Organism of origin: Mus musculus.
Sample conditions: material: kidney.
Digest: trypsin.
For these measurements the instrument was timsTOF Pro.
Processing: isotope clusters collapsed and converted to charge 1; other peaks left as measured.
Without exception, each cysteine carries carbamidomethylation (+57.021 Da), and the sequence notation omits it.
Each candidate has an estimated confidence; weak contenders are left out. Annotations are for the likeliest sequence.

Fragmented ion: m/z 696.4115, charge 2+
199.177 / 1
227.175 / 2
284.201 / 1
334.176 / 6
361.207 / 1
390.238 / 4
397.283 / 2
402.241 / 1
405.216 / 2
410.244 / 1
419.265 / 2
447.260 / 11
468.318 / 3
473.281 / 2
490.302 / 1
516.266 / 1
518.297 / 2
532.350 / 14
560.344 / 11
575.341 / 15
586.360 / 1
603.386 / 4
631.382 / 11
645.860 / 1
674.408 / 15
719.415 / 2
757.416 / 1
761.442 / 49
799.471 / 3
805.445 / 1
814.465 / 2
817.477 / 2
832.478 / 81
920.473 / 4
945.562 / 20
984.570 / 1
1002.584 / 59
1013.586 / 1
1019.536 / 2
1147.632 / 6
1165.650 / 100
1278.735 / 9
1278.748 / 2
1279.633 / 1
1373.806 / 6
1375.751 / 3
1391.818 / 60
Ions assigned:
- 361.21: y3
- 575.34: y4
- 674.41: y5
- 761.44: y6
- 832.48: y7
- 945.56: y8
- 473.28: y8^2+
- 1002.58: y9
- 1165.65: y10
- 1278.74: y11
- 227.18: b2
- 390.24: b3
- 447.26: b4
- 560.34: b5
- 631.38: b6
- 817.48: b8
- 814.47: y7-H2O
- 984.57: y9-H2O
- 1147.63: y10-H2O
- 799.47: b8-H2O
- 199.18: a2
- 419.27: a4
- 532.35: a5
- 603.39: a6
- 1391.82: precursor
- 334.18: int. LYG
- 405.22: int. YGLA
- 516.27: int. SVK[+86.0368]D
Likeliest peptide: LLYGLASVK[+86.0368]DVK (good)
Modified residues: hydroxyisobutyrylation on K9
Elemental formula: C65H110N14O19
Monoisotopic mass: 1390.8072 Da
Bond coverage: 9 of 11
From protein: Glutamyl aminopeptidase (Enpep, P16406)
Location: 810-821
Precursor neutral mass: 1390.808 Da